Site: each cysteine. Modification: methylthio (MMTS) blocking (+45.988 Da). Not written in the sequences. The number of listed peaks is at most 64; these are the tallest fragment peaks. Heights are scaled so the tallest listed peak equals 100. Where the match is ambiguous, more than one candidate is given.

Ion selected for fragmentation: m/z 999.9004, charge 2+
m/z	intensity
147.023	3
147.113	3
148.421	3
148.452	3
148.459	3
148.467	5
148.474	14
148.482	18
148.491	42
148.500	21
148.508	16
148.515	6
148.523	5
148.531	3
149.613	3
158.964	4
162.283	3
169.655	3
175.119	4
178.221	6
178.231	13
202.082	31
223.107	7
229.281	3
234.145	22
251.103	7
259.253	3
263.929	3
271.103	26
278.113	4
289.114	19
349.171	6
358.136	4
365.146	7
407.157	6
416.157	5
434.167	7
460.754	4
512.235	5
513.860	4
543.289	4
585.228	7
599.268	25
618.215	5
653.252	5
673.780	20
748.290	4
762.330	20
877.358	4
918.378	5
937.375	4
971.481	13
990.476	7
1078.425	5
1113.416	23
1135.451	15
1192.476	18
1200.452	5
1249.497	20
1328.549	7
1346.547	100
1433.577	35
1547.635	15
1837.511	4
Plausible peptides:
- SNSYNSPGGGGGSDYSYDSK (prob. 99%)
PTMs: none; Molecular formula: C82H115N23O36; Bonds covered: 16 of 19; Source protein: Interleukin enhancer-binding factor 3 (Ilf3, Q9Z1X4); Protein positions: 789-808; Taxon: Mus musculus; Cleavage: one end was not made by the enzyme; Order not shown by the fragments: S1-N2, G11-S13
Assignments: {"147.113": "y1", "202.082": "b2", "223.107": "internal SY-CO", "234.145": "y2", "251.103": "internal SY", "271.103": "b3-H2O", "278.113": "internal YN", "289.114": "b3", "349.171": "y3", "365.146": "internal NSY", "434.167": "b4-H2O", "512.235": "y4", "599.268": "y5", "653.252": "b6", "673.780": "y14^2", "762.330": "y6", "877.358": "y7", "1078.425": "y10", "1135.451": "y11", "1192.476": "y12", "1249.497": "y13", "1328.549": "y14-H2O", "1346.547": "y14", "1433.577": "y15", "1547.635": "y16"}

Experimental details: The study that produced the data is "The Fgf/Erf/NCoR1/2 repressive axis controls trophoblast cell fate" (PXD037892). Sample species: Mus musculus. Conditions of this sample: strain: TSGFP trophoblast stem cell line; material: trophoblast stem cells; genotype: Tbl1x-3xFlag overexpression; treatment: PD0325901; dose: 3 µM; extract: anti-FLAG co-immunoprecipitation of nuclear extract, on-bead digest; method: Orbitrap Fusion Lumos. The proteins underwent trypsin digestion. Fragmentation: HCD.